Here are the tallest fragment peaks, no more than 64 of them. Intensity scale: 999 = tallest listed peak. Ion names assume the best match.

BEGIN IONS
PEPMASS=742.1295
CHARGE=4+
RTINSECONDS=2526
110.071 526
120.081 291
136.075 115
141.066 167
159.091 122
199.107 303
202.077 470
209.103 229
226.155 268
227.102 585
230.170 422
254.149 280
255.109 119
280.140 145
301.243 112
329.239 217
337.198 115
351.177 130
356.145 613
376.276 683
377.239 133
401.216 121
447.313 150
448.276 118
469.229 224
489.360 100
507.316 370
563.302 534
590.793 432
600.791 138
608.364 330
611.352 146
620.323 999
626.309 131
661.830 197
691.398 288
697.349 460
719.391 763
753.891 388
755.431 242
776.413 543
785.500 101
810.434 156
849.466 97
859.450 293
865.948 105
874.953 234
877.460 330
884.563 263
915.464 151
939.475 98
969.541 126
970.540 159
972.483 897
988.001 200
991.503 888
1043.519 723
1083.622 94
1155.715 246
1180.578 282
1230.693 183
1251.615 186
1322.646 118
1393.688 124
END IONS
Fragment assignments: 376.276: y1 +K(+229.16); 507.316: y2 +M; 608.364: y3 +T; 755.431: y4 +F; 915.464: y5 +C(+57.02); 972.483: y6 +G; 1043.519: y7 +A; 1180.578: y8 +H; 590.793: y8 2+; 1251.615: y9 +A; 626.309: y9 2+; 1322.646: y10 +A; 661.830: y10 2+; 1393.688: y11 +A; 697.349: y11 2+; 753.891: y12 2+ +L; 810.434: y13 2+ +L; 874.953: y14 2+ +E; 939.475: y15 2+ +E; 988.001: y16 2+ +P; 377.239: b1 +(+229.16)-F; 448.276: b2 +A; 563.302: b3 +D; 620.323: b4 +G; 719.391: b5 +V; 776.413: b6 +G; 877.460: b7 +T; 991.503: b8 +N; 865.948: y14-H2O 2+; 859.450: b7-H2O; 691.398: a5; 849.466: a7; 199.107: internal PE-CO; 209.103: internal AH; 227.102: internal PE; 280.140: internal AAH; 351.177: internal AAAH; 356.145: internal PEE; 469.229: internal PEEL; 110.071: H immonium; 120.081: F immonium; 230.170: tag ion
Best hit: (+229.16)-FADGVGTNPEELLAAAHAGC(+57.02)FTMK(+229.16) (high, 99%)
Modifications: a TMT 6/10/11-plex tag on the N-terminus, carbamidomethylation on C20 and a TMT 6/10/11-plex tag on K24
Monoisotopic mass: 2964.4879 Da
Precursor error: +0.3 ppm
Measured neutral mass: 2964.489 Da
Residues the ladder does not order: none

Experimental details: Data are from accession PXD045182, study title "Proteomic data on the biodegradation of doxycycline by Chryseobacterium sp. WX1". The sample originates from Chryseobacterium sp. P567. Sample conditions: strain: WX1; material: cells; time: 24 h; medium: doxycycline degradation medium. Proteolysis was carried out with trypsin. Acquisition: HCD on Orbitrap Exploris 480.